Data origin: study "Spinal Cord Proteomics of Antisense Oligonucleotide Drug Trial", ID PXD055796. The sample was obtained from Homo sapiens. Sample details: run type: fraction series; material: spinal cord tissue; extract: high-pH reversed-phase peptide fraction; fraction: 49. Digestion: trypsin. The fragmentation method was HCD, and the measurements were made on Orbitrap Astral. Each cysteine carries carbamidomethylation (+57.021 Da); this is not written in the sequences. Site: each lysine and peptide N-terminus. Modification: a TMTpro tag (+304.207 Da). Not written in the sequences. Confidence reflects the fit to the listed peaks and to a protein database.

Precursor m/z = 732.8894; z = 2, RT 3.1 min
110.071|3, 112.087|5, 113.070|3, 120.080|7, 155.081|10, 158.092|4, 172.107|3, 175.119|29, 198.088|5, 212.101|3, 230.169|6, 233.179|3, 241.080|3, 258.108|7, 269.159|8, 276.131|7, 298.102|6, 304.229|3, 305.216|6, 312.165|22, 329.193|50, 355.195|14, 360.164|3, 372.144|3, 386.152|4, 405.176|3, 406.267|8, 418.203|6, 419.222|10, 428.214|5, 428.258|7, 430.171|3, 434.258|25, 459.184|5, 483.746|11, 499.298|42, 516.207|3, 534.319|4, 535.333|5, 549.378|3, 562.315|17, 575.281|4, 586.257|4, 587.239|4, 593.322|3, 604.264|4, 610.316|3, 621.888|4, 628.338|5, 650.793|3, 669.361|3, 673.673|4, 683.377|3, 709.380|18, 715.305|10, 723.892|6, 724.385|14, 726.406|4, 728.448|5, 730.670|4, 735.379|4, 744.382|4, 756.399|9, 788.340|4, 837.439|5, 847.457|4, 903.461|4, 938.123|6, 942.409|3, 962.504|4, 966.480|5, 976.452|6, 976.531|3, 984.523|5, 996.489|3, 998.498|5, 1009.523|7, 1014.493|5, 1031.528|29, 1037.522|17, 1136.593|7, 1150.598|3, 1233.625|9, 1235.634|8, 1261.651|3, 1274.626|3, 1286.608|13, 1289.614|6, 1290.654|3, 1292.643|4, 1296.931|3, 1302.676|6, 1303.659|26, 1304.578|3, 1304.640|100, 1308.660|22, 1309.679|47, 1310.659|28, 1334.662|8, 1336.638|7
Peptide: EQFQEAVPGR (confident)
Chemical formula: C58[13C]7H102N16[15N]2O20; Monoisotopic mass: 1463.7693 Da; Precursor mass error: -3.5 ppm; Matched intensity: 41%; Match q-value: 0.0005; Protein: Gap junction gamma-3 protein (GJC3, Q8NFK1); Residues: 255-264; Organism: Homo sapiens
Fragment matches:
- 112.087: Imm-R-NH3
- 120.080: Imm-F
- 158.092: y1-NH3
- 175.119: y1
- 305.216: cleaved tag
- 312.165: y3-NH3
- 329.193: y3
- 405.176: FQE internal
- 406.267: a1
- 428.214: QEAV internal
- 428.258: y4
- 434.258: b1
- 499.298: y5
- 534.319: a2
- 562.315: b2
- 628.338: y6
- 709.380: b3
- 723.892: parent-H2O++
- 724.385: parent-NH3++
- 756.399: y7
- 837.439: b4
- 903.461: y8
- 966.480: b5
- 1009.523: a6
- 1014.493: y9-NH3
- 1031.528: y9
- 1037.522: b6
- 1136.593: b7
- 1233.625: b8
- 1290.654: b9